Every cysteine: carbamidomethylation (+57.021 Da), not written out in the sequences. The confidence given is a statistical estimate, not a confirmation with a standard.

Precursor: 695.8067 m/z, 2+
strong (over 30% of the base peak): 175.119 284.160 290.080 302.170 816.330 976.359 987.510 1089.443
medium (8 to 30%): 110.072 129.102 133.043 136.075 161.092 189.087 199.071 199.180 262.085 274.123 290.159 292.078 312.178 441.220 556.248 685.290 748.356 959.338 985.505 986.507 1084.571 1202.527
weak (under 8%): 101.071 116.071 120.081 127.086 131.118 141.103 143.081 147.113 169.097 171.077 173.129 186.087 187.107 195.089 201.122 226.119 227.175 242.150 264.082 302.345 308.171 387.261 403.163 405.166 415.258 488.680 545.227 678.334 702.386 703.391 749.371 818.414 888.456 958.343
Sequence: TSIICMEDEHR (confidence 99%)
Modified residues: only the fixed ones
Precursor mass error: -2.0 ppm
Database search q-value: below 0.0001
Protein's organism: Giardia duodenalis
Order taken from the database: T1-S2
Interpreted peaks:
  976.359 y7
  284.160 b3-H2O
  1089.443 y8
  816.330 y6
  302.170 b3
  175.119 y1
  189.087 b2
  312.178 y2
  685.290 y5
  441.220 y3
  556.248 y4
  959.338 y7-NH3
  292.078 internal CM
  199.180 internal II-CO
  161.092 a2
  110.072 H immonium
  133.043 C(cam) immonium
  274.123 internal IC
  1202.527 y9
  201.122 internal SI
  488.680 y7++
  171.077 b2-H2O
  415.258 b4
  173.129 internal SI-CO
  545.227 y8++
  958.343 y7-H2O
  264.082 internal CM-CO
  227.175 internal II
  387.261 a4

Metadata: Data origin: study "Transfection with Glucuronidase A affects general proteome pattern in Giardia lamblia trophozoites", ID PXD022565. The material is from Giardia duodenalis assemblage B. The protease here was trypsin. Fragmentation: HCD; instrument: Q Exactive HF.